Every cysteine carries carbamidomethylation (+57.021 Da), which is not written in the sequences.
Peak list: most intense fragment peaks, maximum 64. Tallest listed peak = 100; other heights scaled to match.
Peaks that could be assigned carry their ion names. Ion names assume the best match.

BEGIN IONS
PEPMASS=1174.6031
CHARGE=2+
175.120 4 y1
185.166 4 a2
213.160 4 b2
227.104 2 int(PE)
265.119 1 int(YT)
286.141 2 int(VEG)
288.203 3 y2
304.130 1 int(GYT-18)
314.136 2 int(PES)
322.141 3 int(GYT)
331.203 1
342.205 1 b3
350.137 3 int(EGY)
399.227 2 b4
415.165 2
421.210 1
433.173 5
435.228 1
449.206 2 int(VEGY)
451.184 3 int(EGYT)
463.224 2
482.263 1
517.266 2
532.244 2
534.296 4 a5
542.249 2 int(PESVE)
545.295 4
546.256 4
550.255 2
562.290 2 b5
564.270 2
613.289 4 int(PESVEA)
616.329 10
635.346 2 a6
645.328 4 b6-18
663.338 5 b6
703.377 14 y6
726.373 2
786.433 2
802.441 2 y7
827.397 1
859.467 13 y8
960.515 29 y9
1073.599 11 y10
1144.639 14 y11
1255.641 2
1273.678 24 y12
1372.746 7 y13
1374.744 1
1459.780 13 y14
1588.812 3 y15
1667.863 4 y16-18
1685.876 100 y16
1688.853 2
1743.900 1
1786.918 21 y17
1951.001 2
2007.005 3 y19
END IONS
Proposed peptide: IVEGYTPESVEAITGVSAQEIR (confidence 99%)
PTMs: none
Formula: C102H166N26O37
Calculated monoisotopic mass: 2347.1907 Da
Matched intensity: 86%
Order not fixed by the main ion series: I1-V2, S17-E20

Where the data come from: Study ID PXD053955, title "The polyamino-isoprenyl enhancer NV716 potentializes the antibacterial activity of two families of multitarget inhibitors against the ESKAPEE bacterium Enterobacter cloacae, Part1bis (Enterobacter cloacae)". Sampled organism(s): Enterobacter cloacae. Conditions of this sample: strain: ATCC 23355; material: cell lysate; extract: streptavidin enrichment of click-labelled proteins. Proteins were subjected to digestion with trypsin. Spectrometer: Q Exactive Plus. Charge deconvolution was applied to those fragments whose charge was readable.